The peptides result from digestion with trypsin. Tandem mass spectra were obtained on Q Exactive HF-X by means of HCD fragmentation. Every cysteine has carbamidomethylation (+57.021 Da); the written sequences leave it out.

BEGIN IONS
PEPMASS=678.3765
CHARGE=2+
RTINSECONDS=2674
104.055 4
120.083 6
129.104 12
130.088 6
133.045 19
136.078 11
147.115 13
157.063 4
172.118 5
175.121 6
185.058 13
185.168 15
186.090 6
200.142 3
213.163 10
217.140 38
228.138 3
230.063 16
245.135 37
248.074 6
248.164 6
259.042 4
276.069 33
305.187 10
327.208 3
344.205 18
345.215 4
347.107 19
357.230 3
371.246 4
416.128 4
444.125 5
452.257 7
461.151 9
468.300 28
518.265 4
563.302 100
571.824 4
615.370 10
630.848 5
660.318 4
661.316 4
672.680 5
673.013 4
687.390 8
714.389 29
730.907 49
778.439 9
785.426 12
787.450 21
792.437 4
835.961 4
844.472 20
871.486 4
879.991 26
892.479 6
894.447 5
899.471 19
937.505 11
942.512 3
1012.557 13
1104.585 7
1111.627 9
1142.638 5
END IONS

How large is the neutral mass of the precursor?
The neutral mass is 1354.738 Da, from (m/z − 1.00728) × 2.

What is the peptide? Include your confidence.
MIVLNAPVQQDK (90%)

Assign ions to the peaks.
104.06 imm M, 129.10 y1-H2O, 130.09 y1-NH3, 147.12 y1, 217.14 a2, 245.14 b2, 327.21 internal-VLN, 344.21 b3, 518.27 y4, 714.39 y6, 785.43 y7, 899.47 y8, 1012.56 y9, 1111.63 y10
Apparently also in the isolation window: CDANISLRPIGQEQFGTK (3+, m/z 678.68): 248.16 y2, 276.07 b2, 305.19 y3, 347.11 b3, 452.26 y4, 461.15 b4, 894.45 y8, 1104.59 y10